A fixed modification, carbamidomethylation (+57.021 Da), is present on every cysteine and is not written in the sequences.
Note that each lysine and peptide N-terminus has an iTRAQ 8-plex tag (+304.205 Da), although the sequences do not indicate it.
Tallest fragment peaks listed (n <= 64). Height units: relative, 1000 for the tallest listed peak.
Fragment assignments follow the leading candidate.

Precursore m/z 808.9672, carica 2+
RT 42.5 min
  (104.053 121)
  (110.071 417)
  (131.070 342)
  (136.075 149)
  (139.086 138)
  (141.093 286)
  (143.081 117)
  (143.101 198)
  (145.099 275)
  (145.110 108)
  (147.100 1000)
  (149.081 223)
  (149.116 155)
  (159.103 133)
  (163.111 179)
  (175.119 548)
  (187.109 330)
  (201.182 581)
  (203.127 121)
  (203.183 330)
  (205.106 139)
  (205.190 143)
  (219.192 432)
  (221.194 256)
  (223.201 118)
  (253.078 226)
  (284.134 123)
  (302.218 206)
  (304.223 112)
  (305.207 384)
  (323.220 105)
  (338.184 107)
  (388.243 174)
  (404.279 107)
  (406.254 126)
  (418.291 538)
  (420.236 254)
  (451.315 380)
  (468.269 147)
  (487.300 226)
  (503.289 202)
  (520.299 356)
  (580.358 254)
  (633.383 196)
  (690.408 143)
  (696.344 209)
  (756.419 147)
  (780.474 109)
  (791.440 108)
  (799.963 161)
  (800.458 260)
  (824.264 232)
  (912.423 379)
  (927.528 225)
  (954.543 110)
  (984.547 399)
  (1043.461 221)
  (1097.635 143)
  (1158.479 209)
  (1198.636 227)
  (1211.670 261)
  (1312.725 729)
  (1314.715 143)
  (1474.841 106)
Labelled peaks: b11-NH3 = 1312.725; y1 = 175.119; y10 = 984.547; b2 = 520.299; y12 = 1211.670; prec-NH3++ = 800.458; y5 = 487.300; y9 = 927.528; b3 = 633.383; prec-H2O++ = 799.963; y11 = 1097.635; b4 = 690.408; b1 = 406.254
Plausible peptides:
* TNLGPTLEAAGLR | 0.99
Modified residues: only the fixed ones | Calculated monoisotopic mass: 1615.9200 Da | Precursor error: -0.1 ppm | Cleavages seen: 6 of 12 | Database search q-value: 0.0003 | Taxon: Penaeus vannamei | Measured neutral mass: 1615.920 Da | Order not fixed by the main ion series: P5-E8, A9-L12

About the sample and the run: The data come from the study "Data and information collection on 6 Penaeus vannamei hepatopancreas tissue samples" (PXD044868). organism=Penaeus vannamei. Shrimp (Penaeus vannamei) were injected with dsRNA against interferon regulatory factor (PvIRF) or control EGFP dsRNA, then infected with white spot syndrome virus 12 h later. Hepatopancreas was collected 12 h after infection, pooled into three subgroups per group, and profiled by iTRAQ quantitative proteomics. Experimental condition: material: hepatopancreas; treatment: white spot syndrome virus infection; time: 12 h post infection. The proteins underwent trypsin digestion. These spectra were measured on Q Exactive HF.